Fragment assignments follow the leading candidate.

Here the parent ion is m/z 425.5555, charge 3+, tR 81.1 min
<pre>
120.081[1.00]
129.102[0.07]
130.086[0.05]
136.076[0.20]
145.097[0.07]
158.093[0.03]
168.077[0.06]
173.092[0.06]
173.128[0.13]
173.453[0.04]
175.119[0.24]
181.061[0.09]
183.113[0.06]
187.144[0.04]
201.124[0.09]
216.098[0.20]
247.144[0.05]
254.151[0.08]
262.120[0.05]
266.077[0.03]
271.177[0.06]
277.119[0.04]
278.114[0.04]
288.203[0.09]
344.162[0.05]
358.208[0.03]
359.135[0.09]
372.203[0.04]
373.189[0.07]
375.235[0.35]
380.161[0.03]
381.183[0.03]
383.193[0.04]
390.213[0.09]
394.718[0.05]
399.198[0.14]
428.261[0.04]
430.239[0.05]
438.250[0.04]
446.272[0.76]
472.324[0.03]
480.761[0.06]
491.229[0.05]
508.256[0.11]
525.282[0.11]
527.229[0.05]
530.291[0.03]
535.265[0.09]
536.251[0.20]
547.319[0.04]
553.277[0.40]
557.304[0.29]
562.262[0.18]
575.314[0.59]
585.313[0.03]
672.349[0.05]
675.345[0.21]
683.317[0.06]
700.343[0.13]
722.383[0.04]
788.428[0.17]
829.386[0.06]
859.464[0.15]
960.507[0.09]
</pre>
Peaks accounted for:
175.119 → y1+ +R
288.203 → y2+ +I
375.235 → y3+ +S
446.272 → y4+ +A
575.314 → y5+ +E
722.383 → y6+ +F
390.213 → b3+ +KFN
553.277 → b4+ +Y
700.343 → b5+ +F
829.386 → b6+ +E
158.093 → y1-NH3+
271.177 → y2-NH3+
358.208 → y3-NH3+
428.261 → y4-H2O+
557.304 → y5-H2O+
372.203 → b3-H2O+
373.189 → b3-NH3+
535.265 → b4-H2O+
536.251 → b4-NH3+
683.317 → b5-NH3+
525.282 → a4+
672.349 → a5+
173.128 → int(SI-CO)
183.113 → int(SI-H2O)
201.124 → int(SI)
262.120 → int(FN)
277.119 → int(FE)
278.114 → int(NY)
120.081 → immonium F
136.076 → immonium Y
Top hit: KFNYFEASIR
Confidence: 99%
Chemical formula: C60H87N15O16; Precursor mass error: -0.7 ppm; Explained intensity: 68%; Cleavages seen: 7 of 9; Neutral mass: 1273.645 Da; Residues whose order the peaks leave open: K1-N3

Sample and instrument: Experimental condition: material: cell lysate; treatment: vehicle (DMSO); time: 4 h. Digestion of the proteins employed trypsin. Measured on Orbitrap Fusion.